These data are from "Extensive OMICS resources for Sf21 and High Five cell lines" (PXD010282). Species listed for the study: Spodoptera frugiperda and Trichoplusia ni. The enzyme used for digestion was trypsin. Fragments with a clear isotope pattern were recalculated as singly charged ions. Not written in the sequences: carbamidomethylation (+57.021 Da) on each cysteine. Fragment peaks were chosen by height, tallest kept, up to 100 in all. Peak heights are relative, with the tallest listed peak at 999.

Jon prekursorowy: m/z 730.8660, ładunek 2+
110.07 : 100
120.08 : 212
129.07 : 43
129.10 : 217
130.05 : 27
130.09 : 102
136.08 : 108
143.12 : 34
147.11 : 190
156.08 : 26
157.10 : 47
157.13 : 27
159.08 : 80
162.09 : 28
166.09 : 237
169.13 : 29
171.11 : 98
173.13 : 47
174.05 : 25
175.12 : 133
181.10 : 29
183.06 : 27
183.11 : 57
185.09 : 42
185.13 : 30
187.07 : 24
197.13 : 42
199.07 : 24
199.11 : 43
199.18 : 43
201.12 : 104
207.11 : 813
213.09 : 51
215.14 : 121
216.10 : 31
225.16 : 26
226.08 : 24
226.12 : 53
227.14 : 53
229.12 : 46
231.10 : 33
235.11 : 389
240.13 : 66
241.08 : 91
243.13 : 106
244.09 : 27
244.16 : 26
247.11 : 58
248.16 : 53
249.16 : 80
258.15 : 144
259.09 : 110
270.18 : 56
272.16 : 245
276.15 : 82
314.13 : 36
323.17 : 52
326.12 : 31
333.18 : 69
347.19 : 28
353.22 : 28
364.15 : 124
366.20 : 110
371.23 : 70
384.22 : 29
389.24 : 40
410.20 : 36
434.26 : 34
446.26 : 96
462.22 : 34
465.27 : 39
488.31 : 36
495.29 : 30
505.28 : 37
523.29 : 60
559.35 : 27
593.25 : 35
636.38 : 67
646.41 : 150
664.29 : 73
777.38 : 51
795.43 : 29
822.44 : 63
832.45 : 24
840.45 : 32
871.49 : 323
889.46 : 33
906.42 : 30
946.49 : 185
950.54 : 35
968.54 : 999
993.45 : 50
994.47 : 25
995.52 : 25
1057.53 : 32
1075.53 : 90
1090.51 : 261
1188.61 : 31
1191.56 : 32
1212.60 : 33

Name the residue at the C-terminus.
It is lysine (K).

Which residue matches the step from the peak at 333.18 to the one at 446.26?
The gap is 113.08, which matches leucine or isoleucine (L/I), residue mass 113.08.

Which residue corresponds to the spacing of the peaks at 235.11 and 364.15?
Here the gap is 129.04, a match for glutamate (E) with its residue mass of 129.04.

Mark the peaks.
imm(F) 120.08
y1-H2O 129.10
y1-NH3 130.09
internal LG-CO 143.12
y1 147.11
internal GE-CO 159.08
internal LG 171.11
internal SI-CO 173.13
internal SI-H2O 183.11
internal GE 187.07
internal SI 201.12
a2 207.11
internal QS 216.10
internal PQ 226.12
internal EE-CO 231.10
b2 235.11
internal EE-H2O 241.08
y2-H2O 258.15
internal EE 259.09
y2 276.15
internal PPQ 323.17
y3 333.18
b3 364.15
internal SILG 371.23
internal PPQS 410.20
y4 446.26
internal PPQSI 523.29
y5 559.35
internal PPQSIL 636.38
y8 871.49
y9-H2O 950.54
y9 968.54

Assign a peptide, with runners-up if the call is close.
SFEEPPQSILGEK, near certain

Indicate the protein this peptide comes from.
Muscle-specific protein 300 kDa isoform X1 (LOC118265080, A0A9R0F4L3, Spodoptera frugiperda), residues 14575 to 14587 (not unique: other genes encoding it, 1).

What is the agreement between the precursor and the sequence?
Using the theoretical m/z of 730.8670, one obtains an error of -1.4 ppm.

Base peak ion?
Identity of m/z 968.54: y9 - the last 9 residues (PPQSILGEK), charge 1+.

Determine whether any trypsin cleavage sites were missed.
No site was missed.